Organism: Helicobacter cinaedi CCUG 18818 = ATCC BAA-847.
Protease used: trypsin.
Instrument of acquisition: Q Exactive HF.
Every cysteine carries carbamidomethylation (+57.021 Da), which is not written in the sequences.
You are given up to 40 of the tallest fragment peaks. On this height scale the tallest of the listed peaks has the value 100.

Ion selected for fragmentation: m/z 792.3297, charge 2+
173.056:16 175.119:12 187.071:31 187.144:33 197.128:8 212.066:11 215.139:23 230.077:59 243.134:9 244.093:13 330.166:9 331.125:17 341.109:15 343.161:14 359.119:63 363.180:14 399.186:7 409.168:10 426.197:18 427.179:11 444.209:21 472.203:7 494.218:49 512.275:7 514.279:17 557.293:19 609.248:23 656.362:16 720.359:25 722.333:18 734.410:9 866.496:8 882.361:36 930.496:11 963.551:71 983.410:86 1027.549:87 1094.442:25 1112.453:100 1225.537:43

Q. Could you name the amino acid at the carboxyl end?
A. It is arginine (R).

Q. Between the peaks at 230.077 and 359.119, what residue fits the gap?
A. Taking the difference yields 129.042, in agreement with glutamate (E), residue mass 129.043.

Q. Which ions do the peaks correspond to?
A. 173.06 = b2, 175.12 = y1, 187.07 = internal-GE, 212.07 = b3-H2O, 215.14 = internal-EI-CO, 230.08 = b3, 243.13 = internal-EI, 244.09 = internal-GGE, 331.13 = a4, 341.11 = b4-H2O, 359.12 = b4, 363.18 = y3, 444.21 = a5, 472.20 = b5, 494.22 = y4, 609.25 = y5, 722.33 = y6, 882.36 = y7, 983.41 = y8, 1094.44 = y9-H2O, 1112.45 = y9, 1225.54 = y10

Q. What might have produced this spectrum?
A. N[+0.9840]GGEIETCLDMGMR, 98%

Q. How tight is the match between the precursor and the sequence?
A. The deviation from the calculated m/z of 792.3286 is +1.4 ppm.

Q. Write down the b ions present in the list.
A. b2, b3, b4 and b5.